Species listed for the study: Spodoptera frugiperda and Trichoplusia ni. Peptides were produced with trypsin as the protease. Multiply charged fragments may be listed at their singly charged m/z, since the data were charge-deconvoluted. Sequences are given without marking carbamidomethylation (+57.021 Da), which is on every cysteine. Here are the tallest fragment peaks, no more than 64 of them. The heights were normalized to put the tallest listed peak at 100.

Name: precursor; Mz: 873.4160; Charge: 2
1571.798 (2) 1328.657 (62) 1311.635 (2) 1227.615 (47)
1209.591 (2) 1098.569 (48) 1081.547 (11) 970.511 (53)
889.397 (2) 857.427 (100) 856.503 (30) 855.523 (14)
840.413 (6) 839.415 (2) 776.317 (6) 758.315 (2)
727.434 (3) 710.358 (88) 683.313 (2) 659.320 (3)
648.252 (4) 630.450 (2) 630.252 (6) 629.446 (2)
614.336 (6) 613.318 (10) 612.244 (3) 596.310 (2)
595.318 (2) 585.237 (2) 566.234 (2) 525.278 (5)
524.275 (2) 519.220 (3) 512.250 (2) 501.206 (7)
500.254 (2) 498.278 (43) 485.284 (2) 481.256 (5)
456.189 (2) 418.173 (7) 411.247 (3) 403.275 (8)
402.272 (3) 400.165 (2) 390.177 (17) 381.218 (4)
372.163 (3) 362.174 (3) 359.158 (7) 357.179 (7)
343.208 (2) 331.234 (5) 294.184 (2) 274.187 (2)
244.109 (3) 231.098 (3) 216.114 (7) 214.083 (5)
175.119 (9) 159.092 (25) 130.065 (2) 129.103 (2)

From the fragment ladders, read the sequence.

Converting the precursor at m/z 873.4160 (2+) to neutral mass gives 1744.817 Da.

y series, C-terminal end first, starting from the mass of water plus a proton (19.018):
y1 175.119: +156.101 = R
y2 274.187: +99.068 = V
y3 411.247: +137.060 = H
y4 498.278: +87.031 = S
y6 710.358: +212.080 = a gap, perhaps D + P
y7 857.427: +147.069 = F
y8 970.511: +113.084 = L/I
y9 1098.569: +128.058 = Q
y10 1227.615: +129.046 = E
y11 1328.657: +101.042 = T
MH+ exceeds the last y ion by 417.17, corresponding to residues not identified by this step

Starting from a proton (1.007), the b series reads from the N-terminus:
b? 418.173: +417.166 = residues not identified by this step
b? 519.220: +101.047 = T
b? 776.317: +257.097 = a gap, perhaps A + W, or C(+57.02) + P, or E + Q
b? 889.397: +113.080 = L/I

Reading, N- to C-terminus: [gap 417.166]TEQLF[gap 212.080]SHVR (unresolved stretches are given as masses). Read L as L or I.

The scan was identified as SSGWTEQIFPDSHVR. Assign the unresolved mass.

417.166: SSGW, 417.165 by calculation
212.080: PD, 212.080 by calculation
Total: 1744.817 Da calculated, 1744.817 Da from the precursor.

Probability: 99%
Interpreted peaks:
W immonium: 159.092
y1: 175.119
b3-H2O: 214.083
internal GW-CO: 216.114
internal TE: 231.098
internal GW: 244.109
y2: 274.187
internal TEQ: 359.158
a4: 390.177
b4-H2O: 400.165
y3: 411.247
b4: 418.173
y4-NH3: 481.256
y4: 498.278
b5-H2O: 501.206
b5: 519.220
b6-H2O: 630.252
y6: 710.358
b7-H2O: 758.315
b7: 776.317
y7-H2O: 839.415
y7: 857.427
b8: 889.397
y8: 970.511
y9-NH3: 1081.547
y9: 1098.569
y10-H2O: 1209.591
y10: 1227.615
y11-NH3: 1311.635
y11: 1328.657